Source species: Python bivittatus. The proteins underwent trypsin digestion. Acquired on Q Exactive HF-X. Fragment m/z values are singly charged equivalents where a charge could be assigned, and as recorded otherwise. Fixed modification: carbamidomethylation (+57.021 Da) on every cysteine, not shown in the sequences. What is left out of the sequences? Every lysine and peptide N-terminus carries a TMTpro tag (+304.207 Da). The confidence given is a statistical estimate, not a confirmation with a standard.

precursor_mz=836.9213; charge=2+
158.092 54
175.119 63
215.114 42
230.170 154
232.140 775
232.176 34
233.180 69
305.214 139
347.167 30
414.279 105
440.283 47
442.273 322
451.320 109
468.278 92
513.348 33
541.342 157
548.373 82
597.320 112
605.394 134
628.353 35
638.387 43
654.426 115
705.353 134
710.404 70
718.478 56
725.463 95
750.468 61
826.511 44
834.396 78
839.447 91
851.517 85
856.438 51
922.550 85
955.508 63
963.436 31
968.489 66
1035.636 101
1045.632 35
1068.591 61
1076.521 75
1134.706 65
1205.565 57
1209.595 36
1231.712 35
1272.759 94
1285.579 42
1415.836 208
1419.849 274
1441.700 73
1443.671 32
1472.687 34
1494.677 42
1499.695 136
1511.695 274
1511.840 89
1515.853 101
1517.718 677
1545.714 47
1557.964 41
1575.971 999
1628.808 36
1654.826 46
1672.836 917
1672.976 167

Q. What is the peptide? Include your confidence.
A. YELEEGTTVDGR (near certain)

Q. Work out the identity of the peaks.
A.
m/z 1672.836: precursor
m/z 232.140: y2
m/z 305.214: whole tag
m/z 705.353: y7
m/z 597.320: b2
m/z 468.278: b1
m/z 839.447: b4
m/z 834.396: y8
m/z 1076.521: y10
m/z 1441.700: b10
m/z 710.404: b3
m/z 968.489: b5
m/z 175.119: y1
m/z 1205.565: y11
m/z 158.092: y1-NH3
m/z 440.283: a1
m/z 215.114: y2-NH3
m/z 1209.595: b8-H2O
m/z 963.436: y9
m/z 347.167: y3

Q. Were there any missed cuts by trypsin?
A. The peptide contains none.

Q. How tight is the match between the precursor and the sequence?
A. The deviation from the calculated m/z of 836.9211 is +0.2 ppm.

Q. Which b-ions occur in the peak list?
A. b1, b2, b3, b4, b5 and b10.